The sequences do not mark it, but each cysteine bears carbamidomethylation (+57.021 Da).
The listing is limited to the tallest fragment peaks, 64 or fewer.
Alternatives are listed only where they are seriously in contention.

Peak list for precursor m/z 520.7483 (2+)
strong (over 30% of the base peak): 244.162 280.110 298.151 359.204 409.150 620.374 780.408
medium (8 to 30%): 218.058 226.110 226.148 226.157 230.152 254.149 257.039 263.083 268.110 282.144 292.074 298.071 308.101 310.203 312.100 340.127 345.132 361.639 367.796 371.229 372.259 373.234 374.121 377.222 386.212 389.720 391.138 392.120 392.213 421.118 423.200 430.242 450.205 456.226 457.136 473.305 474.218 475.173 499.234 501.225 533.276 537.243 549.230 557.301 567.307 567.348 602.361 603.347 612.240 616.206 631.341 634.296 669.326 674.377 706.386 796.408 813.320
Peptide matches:
1. EMCFTKPK	99%
Calculated mass: 1039.4831 Da | Precursor error: -1.0 ppm | Explained intensity: 33% | Bonds covered: 6 of 7 | Neutral mass: 1039.482 Da
Fragment assignments: 244.162 y(2), 372.259 y(3), 473.305 y(4), 620.374 y(5), 780.408 y(6), 456.226 y(7)++, 421.118 b(3), 602.361 y(5)-H2O, 603.347 y(5)-NH3, 409.150 int. CFT, 537.243 int. CFTK

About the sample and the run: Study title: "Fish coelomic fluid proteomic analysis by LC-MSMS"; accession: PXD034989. Protease used: trypsin. Data were collected on timsTOF Pro.